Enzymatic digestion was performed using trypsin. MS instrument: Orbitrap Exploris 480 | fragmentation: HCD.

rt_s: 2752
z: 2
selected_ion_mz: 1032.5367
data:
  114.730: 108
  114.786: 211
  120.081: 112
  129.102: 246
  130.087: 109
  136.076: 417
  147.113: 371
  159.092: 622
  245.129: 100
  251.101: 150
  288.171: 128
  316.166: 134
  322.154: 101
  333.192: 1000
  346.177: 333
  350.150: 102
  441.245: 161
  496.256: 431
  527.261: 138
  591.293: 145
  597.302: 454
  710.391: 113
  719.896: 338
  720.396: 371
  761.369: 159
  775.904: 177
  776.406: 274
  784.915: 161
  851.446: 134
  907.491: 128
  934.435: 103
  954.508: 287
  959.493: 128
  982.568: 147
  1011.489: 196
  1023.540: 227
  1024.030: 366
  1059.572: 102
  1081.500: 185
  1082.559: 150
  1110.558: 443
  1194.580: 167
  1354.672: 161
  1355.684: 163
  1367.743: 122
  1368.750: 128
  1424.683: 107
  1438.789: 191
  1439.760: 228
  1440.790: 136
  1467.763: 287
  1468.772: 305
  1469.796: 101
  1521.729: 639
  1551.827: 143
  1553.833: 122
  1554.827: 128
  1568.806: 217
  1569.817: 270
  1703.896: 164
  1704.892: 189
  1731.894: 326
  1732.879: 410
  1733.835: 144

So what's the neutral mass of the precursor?
2063.059 Da, where the mass equals 2 times (m/z − 1.00728).

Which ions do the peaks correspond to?
147.113 is y1, 333.192 is y2, 496.256 is y3, 597.302 is y4, 710.391 is y5, 954.508 is y7, 1367.743 is y11, 1438.789 is y12, 719.896 is y12²⁺, 1553.833 is y13, 907.491 is y15²⁺, 251.101 is b2, 1011.489 is b9, 1110.558 is b10, 1354.672 is b12, 1467.763 is b13, 1568.806 is b14, 784.915 is b14²⁺, 1731.894 is b15, 959.493 is b16²⁺, 129.102 is y1-H2O, 130.087 is y1-NH3, 316.166 is y2-NH3, 346.177 is b3-H2O, 775.904 is b14-H2O²⁺, 776.406 is b14-NH3²⁺, 1082.559 is a10, 1439.760 is a13, 1023.540 is p-H2O²⁺, 1024.030 is p-NH3²⁺, 245.129 is internal PF, 322.154 is internal YW-CO, 350.150 is internal YW, 120.081 is imm. F, 136.076 is imm. Y, 159.092 is imm. W, 720.396 is y12²⁺ 13C, 1355.684 is b12 13C, 1368.750 is y11 13C, 1468.772 is b13 13C, 1554.827 is y13 13C, 1569.817 is b14 13C

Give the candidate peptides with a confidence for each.
YSLFDAGTRVPFITYWK
Estimated probability: 99%
Probable second peptide in the scan: VGSGPFPTELFDEVGANMAK/2 at m/z 1033.50, with 591.293 is y6, 934.435 is y9, 1081.500 is y10, 1194.580 is y11, 1521.729 is y14